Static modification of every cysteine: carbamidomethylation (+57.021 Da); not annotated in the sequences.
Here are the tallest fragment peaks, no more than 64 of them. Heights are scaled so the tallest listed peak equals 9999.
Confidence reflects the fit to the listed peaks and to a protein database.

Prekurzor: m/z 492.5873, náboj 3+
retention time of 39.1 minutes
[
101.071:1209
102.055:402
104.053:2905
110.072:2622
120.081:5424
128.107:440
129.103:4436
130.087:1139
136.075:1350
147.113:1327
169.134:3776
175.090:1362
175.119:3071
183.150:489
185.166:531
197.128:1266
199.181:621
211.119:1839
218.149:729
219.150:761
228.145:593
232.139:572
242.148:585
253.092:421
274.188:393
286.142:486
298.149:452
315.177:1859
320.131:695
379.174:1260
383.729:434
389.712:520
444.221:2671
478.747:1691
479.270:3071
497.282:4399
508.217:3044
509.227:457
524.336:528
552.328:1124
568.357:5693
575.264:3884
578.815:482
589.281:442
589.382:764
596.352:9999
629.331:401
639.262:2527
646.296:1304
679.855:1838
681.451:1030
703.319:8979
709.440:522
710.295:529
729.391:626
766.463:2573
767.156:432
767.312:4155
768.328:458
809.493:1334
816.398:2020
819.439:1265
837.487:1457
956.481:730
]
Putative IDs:
1. ARPATVLGAMEM(ox)GR (prob. 0.99)
Calculated mass: 1474.7385 Da | Precursor error: +1.1 ppm | Backbone bonds with an ion: 10 of 13 | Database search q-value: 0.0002 | Neutral mass: 1474.740 Da | Order taken from the database: A1-R2, P3-T5
Peak assignments:
[
101.071:1209 = unassigned
102.055:402 = Imm-E
104.053:2905 = Imm-M
110.072:2622 = unassigned
120.081:5424 = unassigned
128.107:440 = unassigned
129.103:4436 = unassigned
130.087:1139 = unassigned
136.075:1350 = unassigned
147.113:1327 = unassigned
169.134:3776 = unassigned
175.090:1362 = unassigned
175.119:3071 = y1
183.150:489 = unassigned
185.166:531 = unassigned
197.128:1266 = unassigned
199.181:621 = unassigned
211.119:1839 = b2-NH3
218.149:729 = unassigned
219.150:761 = unassigned
228.145:593 = b2
232.139:572 = y2
242.148:585 = internal-LGA
253.092:421 = unassigned
274.188:393 = unassigned
286.142:486 = unassigned
298.149:452 = unassigned
315.177:1859 = y3-CH4SO
320.131:695 = y5^2
379.174:1260 = y3
383.729:434 = b8^2
389.712:520 = unassigned
444.221:2671 = y4-CH4SO
478.747:1691 = unassigned
479.270:3071 = b5-H2O
497.282:4399 = b5
508.217:3044 = y4
509.227:457 = unassigned
524.336:528 = unassigned
552.328:1124 = unassigned
568.357:5693 = a6
575.264:3884 = y5-CH4SO
578.815:482 = unassigned
589.281:442 = unassigned
589.382:764 = unassigned
596.352:9999 = b6
629.331:401 = unassigned
639.262:2527 = y5
646.296:1304 = y6-CH4SO
679.855:1838 = unassigned
681.451:1030 = unassigned
703.319:8979 = y7-CH4SO
709.440:522 = b7
710.295:529 = y6
729.391:626 = unassigned
766.463:2573 = b8
767.156:432 = unassigned
767.312:4155 = y7
768.328:458 = unassigned
809.493:1334 = a9
816.398:2020 = y8-CH4SO
819.439:1265 = unassigned
837.487:1457 = b9
956.481:730 = unassigned
]

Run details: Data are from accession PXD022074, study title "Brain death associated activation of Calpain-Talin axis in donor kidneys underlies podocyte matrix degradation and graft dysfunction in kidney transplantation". Sample from Homo sapiens. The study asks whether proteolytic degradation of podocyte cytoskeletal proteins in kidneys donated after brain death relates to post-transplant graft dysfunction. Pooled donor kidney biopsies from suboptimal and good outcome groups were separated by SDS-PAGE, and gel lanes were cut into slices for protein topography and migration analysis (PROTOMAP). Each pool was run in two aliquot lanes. Experimental condition: run type: fraction series; material: kidney cortex biopsy, pooled; fraction: gel slice 16. The digest was prepared with trypsin. MS instrument: Q Exactive HF.